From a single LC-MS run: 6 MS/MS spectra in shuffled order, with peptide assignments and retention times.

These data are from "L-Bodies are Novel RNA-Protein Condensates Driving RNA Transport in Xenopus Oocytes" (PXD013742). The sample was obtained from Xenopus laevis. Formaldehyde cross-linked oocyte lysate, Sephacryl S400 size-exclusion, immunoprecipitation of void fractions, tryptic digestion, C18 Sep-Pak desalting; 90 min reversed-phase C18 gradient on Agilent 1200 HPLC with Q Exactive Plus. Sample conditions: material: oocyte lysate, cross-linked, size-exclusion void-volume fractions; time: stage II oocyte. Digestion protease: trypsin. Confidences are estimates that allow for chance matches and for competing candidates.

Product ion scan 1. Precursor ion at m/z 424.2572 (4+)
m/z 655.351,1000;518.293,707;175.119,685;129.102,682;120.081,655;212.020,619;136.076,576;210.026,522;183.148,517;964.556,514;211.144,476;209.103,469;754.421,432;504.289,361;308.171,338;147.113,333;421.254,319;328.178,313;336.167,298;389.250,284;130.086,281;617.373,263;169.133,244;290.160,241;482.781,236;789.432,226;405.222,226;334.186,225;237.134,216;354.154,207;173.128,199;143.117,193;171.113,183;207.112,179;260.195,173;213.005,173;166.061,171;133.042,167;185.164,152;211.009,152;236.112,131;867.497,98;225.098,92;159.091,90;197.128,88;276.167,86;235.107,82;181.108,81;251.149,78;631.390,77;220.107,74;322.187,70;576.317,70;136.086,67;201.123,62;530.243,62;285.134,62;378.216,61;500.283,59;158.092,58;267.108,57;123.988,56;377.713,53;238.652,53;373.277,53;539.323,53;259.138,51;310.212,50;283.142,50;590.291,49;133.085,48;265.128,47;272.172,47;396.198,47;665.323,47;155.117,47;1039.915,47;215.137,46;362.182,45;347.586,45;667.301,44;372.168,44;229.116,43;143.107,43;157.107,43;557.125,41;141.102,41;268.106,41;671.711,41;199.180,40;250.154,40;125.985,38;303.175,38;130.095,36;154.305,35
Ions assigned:
y1	175.119
y2	276.167
y3	389.250
y4	518.293
y5	655.351
y5++	328.178
y6	754.421
y6++	377.713
y7	867.497
y8	964.556
y8++	482.781
y8+++	322.187
y9++	539.323
b2	211.144
b3	310.212
b6	617.373
y1-H2O	157.107
y1-NH3	158.092
y2-NH3	259.138
y4-H2O	500.283
a2	183.148
int. VHA	308.171
int. PVH	334.186
int. PVHA	405.222
int. HAVI	421.254
int. PVHAV	504.289
Top hit: IPVHAVIPLVHELTR
Match probability: 99%
RT: 42.8 min

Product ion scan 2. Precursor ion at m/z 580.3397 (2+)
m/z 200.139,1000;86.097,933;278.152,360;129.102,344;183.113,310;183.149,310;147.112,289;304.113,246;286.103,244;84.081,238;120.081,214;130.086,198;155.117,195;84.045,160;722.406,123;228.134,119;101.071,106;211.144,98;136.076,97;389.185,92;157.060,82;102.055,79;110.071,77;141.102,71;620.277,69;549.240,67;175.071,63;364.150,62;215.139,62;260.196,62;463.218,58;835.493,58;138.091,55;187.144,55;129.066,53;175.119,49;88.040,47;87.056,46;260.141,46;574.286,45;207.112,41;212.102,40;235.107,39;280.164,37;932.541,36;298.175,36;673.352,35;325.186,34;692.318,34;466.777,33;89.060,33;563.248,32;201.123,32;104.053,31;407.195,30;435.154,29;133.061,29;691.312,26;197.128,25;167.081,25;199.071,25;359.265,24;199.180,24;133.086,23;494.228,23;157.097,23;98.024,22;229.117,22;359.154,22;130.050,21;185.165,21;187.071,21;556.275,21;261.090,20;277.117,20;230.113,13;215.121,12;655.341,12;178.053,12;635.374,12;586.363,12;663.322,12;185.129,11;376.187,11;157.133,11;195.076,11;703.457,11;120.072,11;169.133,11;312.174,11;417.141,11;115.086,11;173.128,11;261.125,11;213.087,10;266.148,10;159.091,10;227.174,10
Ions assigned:
y1	147.112
y2	260.196
y3	359.265
y5	635.374
y6	722.406
y7	835.493
y8	932.541
y8++	466.777
b2	228.134
b3	325.186
y1-H2O	129.102
y1-NH3	130.086
b6-NH3	655.341
a1	87.056
a2	200.139
int. PLS-H2O	280.164
int. PLS	298.175
int. SFE	364.150
int. FEV	376.187
int. SFEV	463.218
int. PLSFE	574.286
int. PLSFEV	673.352
E-H2O immonium	84.045
K-NH3 immonium	84.081
L/I immonium	86.097
E immonium	102.055
F immonium	120.081
Top hit: NLPLSFEVIK
Match probability: 99%
RT: 49.1 min

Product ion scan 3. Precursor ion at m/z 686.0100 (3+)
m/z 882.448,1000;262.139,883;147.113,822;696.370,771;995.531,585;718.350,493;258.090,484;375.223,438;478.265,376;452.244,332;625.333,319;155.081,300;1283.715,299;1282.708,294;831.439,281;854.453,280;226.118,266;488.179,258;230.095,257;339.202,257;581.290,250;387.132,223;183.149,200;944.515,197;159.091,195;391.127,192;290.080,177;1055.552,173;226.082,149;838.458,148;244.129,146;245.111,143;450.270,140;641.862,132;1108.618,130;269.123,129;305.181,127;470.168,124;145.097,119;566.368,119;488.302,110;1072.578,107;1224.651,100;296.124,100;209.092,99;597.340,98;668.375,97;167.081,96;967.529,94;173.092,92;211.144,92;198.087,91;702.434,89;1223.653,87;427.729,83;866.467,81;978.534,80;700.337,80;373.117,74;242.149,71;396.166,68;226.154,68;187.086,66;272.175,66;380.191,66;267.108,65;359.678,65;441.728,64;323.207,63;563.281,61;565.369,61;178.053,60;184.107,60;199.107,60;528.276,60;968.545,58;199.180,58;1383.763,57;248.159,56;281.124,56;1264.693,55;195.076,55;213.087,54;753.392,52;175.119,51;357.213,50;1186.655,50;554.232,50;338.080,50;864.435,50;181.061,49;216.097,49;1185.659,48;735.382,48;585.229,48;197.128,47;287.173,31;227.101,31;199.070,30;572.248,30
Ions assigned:
y1	147.113
y2	248.159
y3	305.181
y4	452.244
y5	581.290
y6	718.350
y6++	359.678
y7	831.439
y8	944.515
y9	1072.578
y10	1185.659
y11	1282.708
y11++	641.862
y12	1383.763
b2	173.092
y3-H2O	287.173
y5-H2O	563.281
y6-H2O	700.337
y9-NH3	1055.552
y9-NH3++	528.276
y11-H2O	1264.693
b2-H2O	155.081
b3-H2O	269.123
a2	145.097
int. PIQ	339.202
int. C[Carbamidomethyl]ET-H2O	373.117
int. LHE	380.191
int. PC[Carbamidomethyl]E	387.132
int. C[Carbamidomethyl]ET	391.127
int. PC[Carbamidomethyl]ET	488.179
int. PIQLL	565.369
int. PC[Carbamidomethyl]ETP	585.229
y10 isotope	1186.655
y11 isotope	1283.715
Top hit: ATNPC[Carbamidomethyl]ETPIQLLHEFGTK
Match probability: 99%
RT: 50.8 min

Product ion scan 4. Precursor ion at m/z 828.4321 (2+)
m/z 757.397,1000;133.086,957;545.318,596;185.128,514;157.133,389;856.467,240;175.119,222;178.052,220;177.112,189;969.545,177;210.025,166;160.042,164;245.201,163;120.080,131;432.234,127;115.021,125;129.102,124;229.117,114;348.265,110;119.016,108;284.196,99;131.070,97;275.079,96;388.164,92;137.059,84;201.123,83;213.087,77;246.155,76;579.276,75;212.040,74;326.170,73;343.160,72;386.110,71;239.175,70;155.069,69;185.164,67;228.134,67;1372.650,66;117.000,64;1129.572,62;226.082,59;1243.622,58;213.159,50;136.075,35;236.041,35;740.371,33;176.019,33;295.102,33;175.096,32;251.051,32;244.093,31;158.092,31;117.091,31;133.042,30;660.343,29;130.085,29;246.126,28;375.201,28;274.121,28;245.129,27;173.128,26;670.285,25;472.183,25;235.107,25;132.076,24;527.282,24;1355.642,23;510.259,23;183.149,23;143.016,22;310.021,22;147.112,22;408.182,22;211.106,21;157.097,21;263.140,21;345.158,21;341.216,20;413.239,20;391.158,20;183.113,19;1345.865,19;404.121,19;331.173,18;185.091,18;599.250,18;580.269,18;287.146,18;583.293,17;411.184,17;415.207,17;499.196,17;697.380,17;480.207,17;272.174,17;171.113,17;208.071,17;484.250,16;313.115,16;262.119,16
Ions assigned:
y1	175.119
y2	246.155
y3	432.234
y4	545.318
y5	660.343
y6	757.397
y7	856.467
y8	969.545
y9	1129.572
y10	1243.622
b2	185.128
b3	284.196
b4	413.239
b5	527.282
y1-NH3	158.092
y3-NH3	415.207
y6-NH3	740.371
y11-NH3	1355.642
b5-NH3	510.259
b6-NH3	670.285
a2	157.133
int. PD-CO	185.091
int. LV-CO	185.164
int. VE-CO	201.123
int. VE-H2O	211.106
int. PD	213.087
int. LV	213.159
int. EN-H2O	226.082
int. VE	229.117
int. EN	244.093
int. C[Carbamidomethyl]L-CO	246.126
int. C[Carbamidomethyl]L	274.121
int. NC[Carbamidomethyl]	275.079
int. PDL	326.170
int. VEN	343.160
int. ENC[Carbamidomethyl]-H2O	386.110
int. NC[Carbamidomethyl]L	388.164
int. ENC[Carbamidomethyl]	404.121
C(cam) immonium	133.042
Top hit: ALVENC[Carbamidomethyl]LVPDLWAR
Match probability: 99%
RT: 58.8 min

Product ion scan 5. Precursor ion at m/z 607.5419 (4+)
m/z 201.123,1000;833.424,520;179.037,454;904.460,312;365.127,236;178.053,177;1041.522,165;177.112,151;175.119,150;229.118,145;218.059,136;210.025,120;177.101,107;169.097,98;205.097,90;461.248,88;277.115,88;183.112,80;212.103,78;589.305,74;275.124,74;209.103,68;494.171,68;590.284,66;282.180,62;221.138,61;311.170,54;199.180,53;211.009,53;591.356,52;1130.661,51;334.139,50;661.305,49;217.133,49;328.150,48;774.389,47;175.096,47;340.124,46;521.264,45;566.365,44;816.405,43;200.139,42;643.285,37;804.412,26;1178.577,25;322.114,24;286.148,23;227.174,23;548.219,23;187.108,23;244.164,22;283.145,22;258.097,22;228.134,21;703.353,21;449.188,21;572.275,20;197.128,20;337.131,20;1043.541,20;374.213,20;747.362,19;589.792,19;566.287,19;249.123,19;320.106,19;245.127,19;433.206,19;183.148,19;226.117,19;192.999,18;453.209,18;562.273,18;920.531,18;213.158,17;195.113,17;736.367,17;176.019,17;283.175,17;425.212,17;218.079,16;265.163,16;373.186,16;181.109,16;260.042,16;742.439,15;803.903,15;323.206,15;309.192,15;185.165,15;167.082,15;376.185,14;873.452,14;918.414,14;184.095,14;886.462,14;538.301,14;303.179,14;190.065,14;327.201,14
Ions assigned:
y1	175.119
y2	303.179
y3	374.213
y4	461.248
y5	589.305
y6	736.367
y7	833.424
y8	904.460
y9	1041.522
y9++	521.264
y10	1178.577
y10++	589.792
y13++	747.362
y14++	803.903
b2	229.118
y2-NH3	286.148
y5-NH3	572.275
y7-NH3	816.405
a2	201.123
int. AP	169.097
int. GF-CO	177.101
int. HA-CO	181.109
int. VL-CO	185.165
int. C[Carbamidomethyl]G-CO	190.065
int. LL-CO	199.180
int. GF	205.097
int. HA	209.103
int. VL	213.158
int. PF-CO	217.133
int. C[Carbamidomethyl]G	218.059
int. LL	227.174
int. PF	245.127
int. FE-CO	249.123
int. HH	275.124
int. FE	277.115
int. SDH-H2O	322.114
int. GFE	334.139
int. SDH	340.124
int. C[Carbamidomethyl]GF	365.127
int. PFQ	373.186
int. FEV	376.185
int. GFEV	433.206
int. LSDH	453.209
int. C[Carbamidomethyl]GFE	494.171
y14++ isotope	804.412
Top hit: DIC[Carbamidomethyl]GFEVLLSDHHAPFQSAQR
Match probability: 99%
RT: 52.8 min

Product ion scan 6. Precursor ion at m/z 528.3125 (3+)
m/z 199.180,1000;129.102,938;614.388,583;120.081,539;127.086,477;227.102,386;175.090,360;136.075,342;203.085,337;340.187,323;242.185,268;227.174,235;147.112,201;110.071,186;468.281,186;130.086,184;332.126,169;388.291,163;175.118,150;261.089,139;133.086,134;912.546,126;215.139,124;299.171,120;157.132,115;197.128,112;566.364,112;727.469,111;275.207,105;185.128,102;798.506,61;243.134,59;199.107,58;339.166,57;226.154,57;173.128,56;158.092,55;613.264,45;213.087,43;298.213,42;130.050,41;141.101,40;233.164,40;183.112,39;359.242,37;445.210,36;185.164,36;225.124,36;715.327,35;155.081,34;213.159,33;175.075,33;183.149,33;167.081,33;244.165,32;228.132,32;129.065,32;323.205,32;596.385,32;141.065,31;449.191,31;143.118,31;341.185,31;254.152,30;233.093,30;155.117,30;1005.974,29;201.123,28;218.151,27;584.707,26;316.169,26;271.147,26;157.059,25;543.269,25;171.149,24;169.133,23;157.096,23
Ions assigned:
y1	147.112
y2	275.207
y3	388.291
y5	614.388
y6	727.469
y7	798.506
y8	912.546
b2	227.174
b3	298.213
y1-H2O	129.102
y1-NH3	130.086
a2	199.180
int. LNA	299.171
int. IAM	316.169
int. AME	332.126
int. LPE	340.187
int. IAME	445.210
int. PELK	468.281
Top hit: IIAMELNALPELKK
Match probability: 99%
RT: 46.4 min